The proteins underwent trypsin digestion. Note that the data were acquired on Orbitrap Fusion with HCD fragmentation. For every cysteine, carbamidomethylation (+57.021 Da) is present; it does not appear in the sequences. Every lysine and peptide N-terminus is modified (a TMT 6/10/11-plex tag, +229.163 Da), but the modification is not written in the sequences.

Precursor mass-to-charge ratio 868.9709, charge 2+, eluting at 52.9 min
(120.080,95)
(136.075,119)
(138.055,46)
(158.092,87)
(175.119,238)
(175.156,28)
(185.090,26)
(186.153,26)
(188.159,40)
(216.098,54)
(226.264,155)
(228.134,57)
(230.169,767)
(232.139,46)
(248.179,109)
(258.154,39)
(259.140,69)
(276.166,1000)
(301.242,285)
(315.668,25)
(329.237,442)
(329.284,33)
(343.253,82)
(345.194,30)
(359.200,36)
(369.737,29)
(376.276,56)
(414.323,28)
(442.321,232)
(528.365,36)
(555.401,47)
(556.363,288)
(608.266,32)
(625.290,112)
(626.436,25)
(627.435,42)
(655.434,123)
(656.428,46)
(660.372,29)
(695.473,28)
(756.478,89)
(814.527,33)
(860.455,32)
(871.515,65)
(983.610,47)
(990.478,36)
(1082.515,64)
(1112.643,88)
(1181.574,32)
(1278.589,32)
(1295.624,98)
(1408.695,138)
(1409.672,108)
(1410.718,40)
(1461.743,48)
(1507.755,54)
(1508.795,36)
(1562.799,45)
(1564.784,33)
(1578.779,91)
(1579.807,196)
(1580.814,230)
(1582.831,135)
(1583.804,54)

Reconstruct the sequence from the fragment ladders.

The neutral mass is 1735.927 Da for the 2+ precursor at m/z 868.9709.

We read the y series from the C-terminus, starting from water plus a proton (19.018):
y1 175.119: +156.101 = R
y2 276.166: +101.047 = T
y(n) 625.290: +349.124 = maybe W + Y; order not shown
y(n) 1082.515: +457.225 = a gap (residues unknown)
y(n) 1181.574: +99.059 = V
y(n) 1295.624: +114.050 = N
y(n) 1408.695: +113.071 = L/I
Last y ion to MH+: 328.24 = V with the terminal +229.16

b ions, from the N-terminus, starting at a proton (1.007):
b1 329.237: +328.230 = V with the terminal +229.16
b2 442.321: +113.084 = L/I
b3 556.363: +114.042 = N
b4 655.434: +99.071 = V
b5 756.478: +101.044 = T
b7 983.610: +227.132 = maybe A + R, or L/I + N, or Q + V; order not shown
b8 1112.643: +129.033 = E
b(n) 1562.799: +450.156 = a gap (residues unknown)
The last b ion falls 156.12 short of MH+ minus water, which corresponds to R

These singly charged ions give only part of the sequence: VLNVT[227.132]E[349.124]TR. Mass does not tell L from I, so L stands for either.

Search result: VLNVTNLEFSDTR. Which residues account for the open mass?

227.132 Da is NL, whose residues add up to 227.127.
349.124 Da is FSD, whose residues add up to 349.127.
Total: 1735.931 Da calculated, 1735.927 Da from the precursor.

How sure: 0.99
Interpreted peaks: 120.080 (immonium F), 158.092 (y1-NH3+), 175.119 (y1+), 216.098 (int TN), 228.134 (int LN), 230.169 (cleaved tag), 258.154 (y2-H2O+), 259.140 (y2-NH3+), 276.166 (y2+), 301.242 (a1+), 329.237 (b1+), 414.323 (a2+), 442.321 (b2+), 528.365 (a3+), 556.363 (b3+), 608.266 (y5-NH3+), 625.290 (y5+), 627.435 (a4+), 655.434 (b4+), 756.478 (b5+), 860.455 (precursor-NH3++), 983.610 (b7+), 1082.515 (y9+), 1112.643 (b8+), 1181.574 (y10+), 1278.589 (y11-NH3+), 1295.624 (y11+), 1408.695 (y12+), 1562.799 (b12+)